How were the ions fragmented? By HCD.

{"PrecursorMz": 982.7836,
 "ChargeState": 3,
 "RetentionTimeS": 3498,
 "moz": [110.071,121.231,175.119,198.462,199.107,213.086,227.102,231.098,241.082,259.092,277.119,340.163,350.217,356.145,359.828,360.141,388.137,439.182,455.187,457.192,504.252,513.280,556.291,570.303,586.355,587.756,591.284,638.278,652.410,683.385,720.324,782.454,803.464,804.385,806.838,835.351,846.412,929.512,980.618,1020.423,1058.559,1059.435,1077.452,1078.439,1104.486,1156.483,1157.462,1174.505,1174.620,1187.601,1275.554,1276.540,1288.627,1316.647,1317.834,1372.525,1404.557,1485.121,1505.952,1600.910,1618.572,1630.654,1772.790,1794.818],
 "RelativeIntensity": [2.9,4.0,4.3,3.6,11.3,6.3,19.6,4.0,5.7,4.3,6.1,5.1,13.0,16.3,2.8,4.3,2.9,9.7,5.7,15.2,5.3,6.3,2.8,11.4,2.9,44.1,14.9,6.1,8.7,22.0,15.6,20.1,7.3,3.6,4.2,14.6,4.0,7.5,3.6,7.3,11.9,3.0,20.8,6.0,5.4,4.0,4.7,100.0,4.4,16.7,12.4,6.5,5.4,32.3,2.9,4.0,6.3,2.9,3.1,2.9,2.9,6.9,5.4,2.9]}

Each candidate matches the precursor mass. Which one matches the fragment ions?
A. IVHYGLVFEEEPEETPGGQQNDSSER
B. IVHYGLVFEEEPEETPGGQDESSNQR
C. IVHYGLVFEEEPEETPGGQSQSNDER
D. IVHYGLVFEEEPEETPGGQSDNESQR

Select B (IVHYGLVFEEEPEETPGGQDESSNQR).

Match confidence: very strong
Peak identities: 175.119: y1, 504.252: y4, 591.284: y5, 720.324: y6, 835.351: y7, 1020.423: y9, 1077.452: y10, 1174.505: y11, 587.756: y11²⁺, 1275.554: y12, 638.278: y12²⁺, 350.217: b3, 513.280: b4, 570.303: b5, 683.385: b6, 782.454: b7, 929.512: b8, 1058.559: b9, 1187.601: b10, 1316.647: b11, 1059.435: y10-H2O, 1156.483: y11-H2O, 806.838: y15-H2O²⁺, 199.107: internal-TP, 213.086: internal-ET-H2O, 227.102: internal-EP, 231.098: internal-ET, 241.082: internal-EE-H2O, 259.092: internal-EE, 277.119: internal-FE, 340.163: internal-PGGQ, 356.145: internal-EEP, 360.141: internal-EET, 388.137: internal-EEE, 455.187: internal-PGGQD, 457.192: internal-PEET, 110.071: immonium H